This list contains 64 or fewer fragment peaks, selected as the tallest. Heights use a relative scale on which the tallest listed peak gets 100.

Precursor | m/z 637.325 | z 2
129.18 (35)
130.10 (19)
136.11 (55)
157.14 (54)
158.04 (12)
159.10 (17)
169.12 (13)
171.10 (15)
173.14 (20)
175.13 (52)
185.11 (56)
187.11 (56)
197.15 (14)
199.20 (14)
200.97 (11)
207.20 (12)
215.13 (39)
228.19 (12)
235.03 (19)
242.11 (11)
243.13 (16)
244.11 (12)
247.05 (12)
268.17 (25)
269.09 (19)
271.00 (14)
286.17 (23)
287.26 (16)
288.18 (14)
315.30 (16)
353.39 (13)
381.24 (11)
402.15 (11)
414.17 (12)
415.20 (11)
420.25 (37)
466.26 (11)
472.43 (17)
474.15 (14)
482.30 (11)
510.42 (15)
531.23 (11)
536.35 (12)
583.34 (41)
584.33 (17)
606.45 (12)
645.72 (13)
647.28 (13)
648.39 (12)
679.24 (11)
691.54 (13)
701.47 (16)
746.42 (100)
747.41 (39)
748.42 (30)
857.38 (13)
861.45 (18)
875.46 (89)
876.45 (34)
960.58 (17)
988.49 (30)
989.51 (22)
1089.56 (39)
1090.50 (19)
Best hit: ALTLEYYSASR
Assignment confidence: confident, 99%
Modified residues: none; Chemical formula: C57H88N14O19; Calculated monoisotopic mass: 1272.6350 Da; Explained intensity: 52%; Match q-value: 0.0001; Protein: Transcriptional regulator-like protein (MSMEI_3798, I7GAS5); Protein positions: 155-165; Protein's organism: Mycolicibacterium smegmatis; Precursor neutral mass: 1272.635 Da; Order not fixed by the main ion series: A1-L2, S8-S10
Annotation: 746.42 (y6), 875.46 (y7), 185.11 (b2), 136.11 (imm Y), 157.14 (a2 or y1-H2O), 175.13 (y1), 583.34 (y5), 747.41 (y6 13C), 1089.56 (y9), 420.25 (y4), 876.45 (y7 13C), 988.49 (y8), 268.17 (b3-H2O), 286.17 (b3), 989.51 (y8 13C), 1090.50 (y9 13C), 584.33 (y5 13C), 857.38 (y7-H2O), 691.54 (b6), 381.24 (b4-H2O)

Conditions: Organism of origin: Mycolicibacterium smegmatis. Experimental condition: material: whole cells; medium: Middlebrook 7H9; time: mid-exponential phase (OD600 0.8); genotype: nagA deletion mutant. The proteins underwent trypsin digestion. Instrument: Orbitrap Fusion. Expect fragment mass errors of up to 0.5 m/z.